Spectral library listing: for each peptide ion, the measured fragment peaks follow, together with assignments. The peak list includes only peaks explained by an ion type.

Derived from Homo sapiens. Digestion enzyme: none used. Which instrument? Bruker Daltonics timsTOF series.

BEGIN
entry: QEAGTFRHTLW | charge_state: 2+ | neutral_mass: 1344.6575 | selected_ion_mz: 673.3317
       idx   Peak m/z          I      label
-------------------------------------------
         1    258.101       0.03         b2
         2    312.111       0.03     b3-NH3
         3    329.143       0.03         b3
         4    455.709       0.04  b8-NH3^2+
         5    464.219       0.03      b8^2+
         6    505.744       0.03  b9-H2O^2+
         7    535.770       0.02  y9-H2O^2+
         8    544.781       0.03      y9^2+
         9    556.287       0.02         y4
        10    562.778       0.04 b10-NH3^2+
        11    712.393       0.03         y5
        12    773.352       0.03     b7-NH3
        13    790.369       0.03         b7
        14    859.449       0.04         y6
        15    910.412       0.08     b8-NH3
        16    927.440       0.04         b8
        17   1000.505       0.03     y8-NH3
        18   1017.519       0.20         y8
        19   1028.482       0.07         b9
        20   1088.558       0.25         y9
        21   1123.548       0.25    b10-H2O
        22   1141.564       0.21        b10
        23   1199.585       0.03    y10-H2O
        24   1345.654       1.00       prec
END
Probability: 99%